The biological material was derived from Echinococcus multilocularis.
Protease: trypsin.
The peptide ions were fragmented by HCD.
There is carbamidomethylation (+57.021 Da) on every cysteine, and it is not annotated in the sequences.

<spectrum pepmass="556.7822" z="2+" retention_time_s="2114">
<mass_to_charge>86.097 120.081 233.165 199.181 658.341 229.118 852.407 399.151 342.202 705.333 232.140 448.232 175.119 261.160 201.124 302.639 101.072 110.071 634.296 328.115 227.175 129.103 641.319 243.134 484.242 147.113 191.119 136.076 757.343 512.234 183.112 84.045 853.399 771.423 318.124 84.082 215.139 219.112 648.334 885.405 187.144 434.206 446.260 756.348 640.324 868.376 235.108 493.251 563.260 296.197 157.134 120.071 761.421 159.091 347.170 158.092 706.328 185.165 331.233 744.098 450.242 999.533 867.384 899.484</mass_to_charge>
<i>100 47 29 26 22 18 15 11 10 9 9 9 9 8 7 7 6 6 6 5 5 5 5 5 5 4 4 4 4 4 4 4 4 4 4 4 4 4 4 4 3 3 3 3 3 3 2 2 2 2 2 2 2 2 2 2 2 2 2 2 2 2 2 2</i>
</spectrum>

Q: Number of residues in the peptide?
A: Peptide length = 9 residues.

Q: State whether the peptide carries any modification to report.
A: No.

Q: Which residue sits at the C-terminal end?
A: R = arginine.

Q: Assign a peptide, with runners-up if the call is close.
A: FIFAADLCR
Confidence: 99%
Runners-up: nothing close

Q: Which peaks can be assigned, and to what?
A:
175.119 → y_1
448.232 → y_3
563.260 → y_4
634.296 → y_5
705.333 → y_6
852.407 → y_7
261.160 → b_2
158.092 → y_1-NH3
318.124 → y_2-NH3
233.165 → a_2
191.119 → FA-CO internal
219.112 → FA internal
86.097 → imm(L/I)
120.081 → imm(F)
Further peaks fit a co-eluting peptide: IDLLPDDALK, 2+, precursor 556.81. Ions: y_1 147.113, b_2 229.118, y_3 331.233, b_3 342.202, y_4 446.260, y_6 658.341, y_7 771.423, y_9 999.533